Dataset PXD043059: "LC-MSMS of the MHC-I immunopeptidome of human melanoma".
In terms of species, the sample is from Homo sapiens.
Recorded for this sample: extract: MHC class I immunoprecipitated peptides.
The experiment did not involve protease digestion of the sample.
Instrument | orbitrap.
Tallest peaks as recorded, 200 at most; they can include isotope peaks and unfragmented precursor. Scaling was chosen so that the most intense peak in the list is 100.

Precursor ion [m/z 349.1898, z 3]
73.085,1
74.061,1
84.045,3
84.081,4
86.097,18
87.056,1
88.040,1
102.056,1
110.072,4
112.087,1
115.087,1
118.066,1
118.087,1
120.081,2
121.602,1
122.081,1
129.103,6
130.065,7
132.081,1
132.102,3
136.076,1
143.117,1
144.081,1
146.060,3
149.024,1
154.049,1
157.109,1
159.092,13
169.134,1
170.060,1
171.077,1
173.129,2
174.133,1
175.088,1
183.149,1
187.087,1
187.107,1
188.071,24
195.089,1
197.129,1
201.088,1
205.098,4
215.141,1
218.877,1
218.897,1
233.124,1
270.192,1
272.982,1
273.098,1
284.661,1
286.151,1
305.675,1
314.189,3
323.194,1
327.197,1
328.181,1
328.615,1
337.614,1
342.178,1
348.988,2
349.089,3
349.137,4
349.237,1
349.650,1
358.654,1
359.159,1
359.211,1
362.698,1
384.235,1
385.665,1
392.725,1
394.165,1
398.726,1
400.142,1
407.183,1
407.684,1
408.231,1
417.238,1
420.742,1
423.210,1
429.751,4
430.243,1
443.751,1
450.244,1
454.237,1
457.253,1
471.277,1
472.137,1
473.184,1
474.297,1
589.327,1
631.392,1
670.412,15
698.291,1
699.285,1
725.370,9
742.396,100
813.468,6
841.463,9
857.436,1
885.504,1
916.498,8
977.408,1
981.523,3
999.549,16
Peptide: RINSRDVW
Conf.: secure
Elemental formula: C45H72N16O13
Matched intensity: 53%
Cleavages seen: 5 of 7
Organism: Homo sapiens
Neutral mass: 1044.548 Da
Order taken from the database: R1-I2, S4-R5
Fragment assignments:
| m/z | ion |
|---|---|
| 86.097 | L/I immonium |
| 87.056 | N immonium |
| 88.040 | D immonium |
| 112.087 | R-NH3 immonium |
| 159.092 | W immonium |
| 187.087 | y1-H2O |
| 205.098 | y1 |
| 270.192 | b2 |
| 305.675 | b5-NH3^2 |
| 314.189 | b5^2 |
| 362.698 | b6-H2O^2 |
| 384.235 | b3 |
| 454.237 | b4-NH3 |
| 725.370 | b6-NH3 |
| 742.396 | b6 |
| 813.468 | a7 |
| 841.463 | b7 |